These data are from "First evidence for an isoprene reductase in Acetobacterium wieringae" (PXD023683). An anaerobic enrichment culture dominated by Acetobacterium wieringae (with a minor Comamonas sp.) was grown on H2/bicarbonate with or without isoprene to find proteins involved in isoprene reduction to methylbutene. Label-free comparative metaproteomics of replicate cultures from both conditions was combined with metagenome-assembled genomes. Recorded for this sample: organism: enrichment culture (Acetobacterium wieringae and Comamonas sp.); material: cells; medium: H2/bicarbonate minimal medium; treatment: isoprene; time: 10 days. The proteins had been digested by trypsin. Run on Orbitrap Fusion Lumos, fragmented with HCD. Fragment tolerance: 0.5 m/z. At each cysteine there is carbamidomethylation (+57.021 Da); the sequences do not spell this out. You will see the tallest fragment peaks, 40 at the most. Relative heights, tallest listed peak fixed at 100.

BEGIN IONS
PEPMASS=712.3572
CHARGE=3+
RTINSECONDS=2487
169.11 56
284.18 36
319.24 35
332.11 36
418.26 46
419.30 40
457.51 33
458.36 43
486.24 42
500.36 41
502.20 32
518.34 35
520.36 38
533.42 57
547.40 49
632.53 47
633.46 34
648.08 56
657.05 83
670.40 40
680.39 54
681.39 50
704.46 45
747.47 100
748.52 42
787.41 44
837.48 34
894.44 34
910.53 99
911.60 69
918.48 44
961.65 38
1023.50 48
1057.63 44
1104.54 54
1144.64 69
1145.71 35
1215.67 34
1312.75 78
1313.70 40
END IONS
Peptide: DSFSTVSVPASFYDTIVATK
Reliability: 0.90
Calculated mass: 2134.0470 Da; Intensity explained: 42%; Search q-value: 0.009; Precursor neutral mass: 2134.050 Da; Order not shown by the fragments: D1-V8, T15-I16, A18-K20
Identified fragments: 319.24 is y3 +ATK; 418.26 is y4 +V; 632.53 is y6 +TI; 747.47 is y7 +D; 910.53 is y8 +Y; 1057.63 is y9 +F; 1144.64 is y10 +S; 1215.67 is y11 +A; 1312.75 is y12 +P; 657.05 is y12²⁺; 748.52 is y7 13C; 911.60 is y8 13C; 1145.71 is y10 13C; 1313.70 is y12 13C